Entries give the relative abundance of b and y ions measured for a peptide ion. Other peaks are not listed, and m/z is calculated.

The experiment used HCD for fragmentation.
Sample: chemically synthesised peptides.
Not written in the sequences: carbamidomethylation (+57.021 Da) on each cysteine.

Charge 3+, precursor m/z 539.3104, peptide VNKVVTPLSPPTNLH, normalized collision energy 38
- 975.526 | 10 [y9]
- 938.567 | 20 [b9]
- 878.473 | 20 [y8]
- 851.535 | 40 [b8]
- 765.389 | 230 [y7]
- 738.451 | 40 [b7]
- 678.357 | 949 [y6]
- 641.398 | 230 [b6]
- 581.304 | 999 [y5]
- 488.267 | 10 [y9++]
- 484.251 | 190 [y4]
- 441.282 | 250 [b4]
- 383.204 | 180 [y3]
- 369.729 | 170 [b7++]
- 342.214 | 150 [b3]
- 339.682 | 889 [y6++]
- 321.203 | 10 [b6++]
- 291.156 | 270 [y5++]
- 269.161 | 180 [y2]
- 214.119 | 130 [b2]
- 156.077 | 769 [y1]

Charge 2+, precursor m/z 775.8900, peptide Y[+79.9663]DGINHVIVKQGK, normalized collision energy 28
- 1219.587 | 170 [b10]
- 1091.492 | 410 [b9]
- 992.424 | 490 [b8]
- 908.568 | 140 [y8]
- 879.340 | 410 [b7]
- 780.271 | 190 [b6]
- 674.326 | 170 [b11++]
- 672.440 | 350 [y6]
- 596.862 | 999 [y11++]
- 559.356 | 160 [y5]
- 511.809 | 140 [y9++]
- 460.288 | 460 [y4]
- 332.193 | 150 [y3]
- 204.134 | 180 [y2]

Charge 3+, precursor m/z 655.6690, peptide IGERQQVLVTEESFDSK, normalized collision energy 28
- 1253.626 | 30 [y11]
- 1154.558 | 200 [y10]
- 1041.474 | 490 [y9]
- 1023.595 | 160 [b9]
- 942.405 | 999 [y8]
- 926.458 | 110 [y16++]
- 924.526 | 430 [b8]
- 897.947 | 30 [y15++]
- 841.357 | 290 [y7]
- 811.442 | 559 [b7]
- 712.315 | 270 [y6]
- 583.272 | 200 [y5]
- 562.825 | 70 [b10++]
- 521.240 | 20 [y9++]
- 512.301 | 80 [b9++]
- 496.240 | 60 [y4]
- 471.706 | 70 [y8++]
- 462.767 | 310 [b8++]
- 456.257 | 40 [b4]
- 406.225 | 529 [b7++]
- 356.690 | 200 [b6++]
- 349.172 | 70 [y3]
- 300.155 | 30 [b3]
- 234.145 | 140 [y2]
- 171.113 | 10 [b2]
- 147.113 | 30 [y1]

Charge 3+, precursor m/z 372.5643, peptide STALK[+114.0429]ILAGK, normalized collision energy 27
- 856.561 | 50 [y7]
- 743.477 | 280 [y6]
- 728.430 | 70 [b6]
- 615.346 | 140 [b5]
- 501.340 | 549 [y5]
- 464.303 | 90 [y8++]
- 428.784 | 150 [y7++]
- 388.255 | 779 [y4]
- 372.242 | 190 [y6++]
- 275.171 | 999 [y3]
- 260.124 | 130 [b3]
- 204.134 | 619 [y2]
- 194.631 | 60 [y4++]
- 189.087 | 360 [b2]
- 147.113 | 420 [y1]

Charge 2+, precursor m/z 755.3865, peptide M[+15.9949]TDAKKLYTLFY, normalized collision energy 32
- 1362.730 | 20 [y11]
- 1328.692 | 10 [b11]
- 1261.683 | 40 [y10]
- 1181.623 | 170 [b10]
- 1146.656 | 40 [y9]
- 1075.619 | 40 [y8]
- 1068.539 | 110 [b9]
- 967.492 | 140 [b8]
- 947.524 | 60 [y7]
- 804.428 | 150 [b7]
- 691.344 | 90 [b6]
- 681.869 | 20 [y11++]
- 664.850 | 110 [b11++]
- 631.345 | 20 [y10++]
- 591.315 | 130 [b10++]
- 563.249 | 50 [b5]
- 543.281 | 20 [y4]
- 534.773 | 100 [b9++]
- 484.250 | 30 [b8++]
- 442.234 | 30 [y3]
- 435.154 | 150 [b4]
- 402.718 | 20 [b7++]
- 364.117 | 200 [b3]
- 329.150 | 999 [y2]
- 249.090 | 420 [b2]
- 182.081 | 300 [y1]